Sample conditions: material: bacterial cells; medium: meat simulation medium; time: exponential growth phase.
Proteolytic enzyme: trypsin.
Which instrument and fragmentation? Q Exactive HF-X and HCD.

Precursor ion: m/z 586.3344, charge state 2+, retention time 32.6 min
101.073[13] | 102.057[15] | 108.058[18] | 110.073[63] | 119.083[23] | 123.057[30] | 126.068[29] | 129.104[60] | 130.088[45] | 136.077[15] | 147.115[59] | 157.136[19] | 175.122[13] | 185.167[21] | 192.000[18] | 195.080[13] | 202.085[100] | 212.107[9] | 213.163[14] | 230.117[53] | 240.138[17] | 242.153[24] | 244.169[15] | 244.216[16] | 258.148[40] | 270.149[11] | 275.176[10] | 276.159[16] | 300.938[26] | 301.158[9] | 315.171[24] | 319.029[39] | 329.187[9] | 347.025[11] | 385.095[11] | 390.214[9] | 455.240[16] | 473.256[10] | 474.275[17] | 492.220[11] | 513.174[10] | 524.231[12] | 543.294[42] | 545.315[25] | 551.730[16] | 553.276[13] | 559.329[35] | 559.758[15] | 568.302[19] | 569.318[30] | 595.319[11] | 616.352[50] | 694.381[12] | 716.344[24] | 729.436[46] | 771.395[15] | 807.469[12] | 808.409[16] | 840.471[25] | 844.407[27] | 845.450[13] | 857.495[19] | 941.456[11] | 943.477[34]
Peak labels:
* 202.09 = b2
* 129.10 = y1-H2O
* 147.12 = y1
* 616.35 = y6
* 729.44 = y7
* 130.09 = y1-NH3
* 258.15 = y2-NH3
* 840.47 = y8-NH3
* 545.32 = y5
* 315.17 = b3
* 857.50 = y8
* 474.28 = y4
* 101.07 = imm(Q)
* 275.18 = y2
Rank 1: SNIQLAAAQQK
Estimated confidence: 99%
Modified residues: none; Calculated monoisotopic mass: 1170.6357 Da; Intensity explained: 35%; Observed mass: 1170.654 Da; Residues whose order the peaks leave open: S1-N2, A8-Q9